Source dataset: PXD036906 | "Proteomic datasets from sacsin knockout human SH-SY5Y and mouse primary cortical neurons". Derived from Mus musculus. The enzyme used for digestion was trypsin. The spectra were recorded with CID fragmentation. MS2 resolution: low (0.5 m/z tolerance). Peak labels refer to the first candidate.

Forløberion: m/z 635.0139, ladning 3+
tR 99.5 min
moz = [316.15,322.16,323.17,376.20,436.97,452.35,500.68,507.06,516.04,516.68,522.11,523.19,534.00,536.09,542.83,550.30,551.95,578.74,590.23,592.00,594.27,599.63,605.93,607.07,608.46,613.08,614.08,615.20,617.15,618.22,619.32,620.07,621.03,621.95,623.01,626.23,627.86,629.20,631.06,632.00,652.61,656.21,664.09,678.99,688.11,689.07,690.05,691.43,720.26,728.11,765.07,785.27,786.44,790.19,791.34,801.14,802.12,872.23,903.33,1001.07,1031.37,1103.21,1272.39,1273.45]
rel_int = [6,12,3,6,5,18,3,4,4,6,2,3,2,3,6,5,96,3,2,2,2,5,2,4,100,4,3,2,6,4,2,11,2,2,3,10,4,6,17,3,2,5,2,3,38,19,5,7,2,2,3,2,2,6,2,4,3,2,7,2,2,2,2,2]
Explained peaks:
y3 +DFR: 436.97
y5 +PP: 631.06
y6 +G: 688.11
y7 +L: 801.14
y8 +A: 872.23
y9++ +Q: 500.68
b5: 790.19
b6 +I: 903.33
b6++: 452.35
b7 +Q: 1031.37
b8++ +A: 551.95
b9++ +L: 608.46
y5-H2O: 613.08
b4-NH3: 626.23
b7-H2O++: 507.06
b4++ or y2: 322.16
y5 iso1: 632.00
y6 iso1: 689.07
Peptide call: (+229.16)-LADNFIQALGPPDFR
Assignment confidence: very high, 99%
PTMs: a TMT 6/10/11-plex tag on the N-terminus | Molecular formula: C85[13C]4H136N21[15N]O24 | Error: -0.2 ppm | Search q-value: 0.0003 | Protein: Leucine-rich repeat and fibronectin type-III domain-containing protein 4 (Lrfn4, Q80XU8) | Location: 55-69 | Taxon: Mus musculus